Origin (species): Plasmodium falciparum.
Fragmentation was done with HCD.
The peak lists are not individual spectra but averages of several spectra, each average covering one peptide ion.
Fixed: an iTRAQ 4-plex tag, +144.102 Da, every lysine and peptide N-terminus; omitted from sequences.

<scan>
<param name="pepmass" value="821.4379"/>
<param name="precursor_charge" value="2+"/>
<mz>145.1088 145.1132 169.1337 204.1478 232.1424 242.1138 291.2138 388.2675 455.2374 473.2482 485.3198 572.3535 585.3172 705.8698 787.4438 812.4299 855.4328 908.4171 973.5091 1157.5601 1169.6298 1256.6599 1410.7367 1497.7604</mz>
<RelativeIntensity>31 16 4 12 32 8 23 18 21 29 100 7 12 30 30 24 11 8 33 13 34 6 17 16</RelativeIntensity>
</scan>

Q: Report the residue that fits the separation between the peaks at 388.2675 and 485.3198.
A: The residue mass of proline (P) is 97.0528, which matches the gap of 97.0523.

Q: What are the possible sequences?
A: SPGSPVGEGTGSPPK [99%]

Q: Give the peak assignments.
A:
485.3198,y3
1169.6298,y11
973.5091,y9
232.1424,b1
145.1088,cleaved tag
787.4438,y7
705.8698,y14²⁺
473.2482,b4
812.4299,parent-H2O²⁺
291.2138,y1
455.2374,b4-H2O
388.2675,y2
1410.7367,y14
1157.5601,b12
585.3172,y11²⁺
204.1478,a1
855.4328,b8
242.1138,internal-PGS
572.3535,y4
1256.6599,y12

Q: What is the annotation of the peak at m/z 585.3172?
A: m/z 585.3172 is labelled y11²⁺, which refers to the last 11 residues (PVGEGTGSPPK), charge 2+.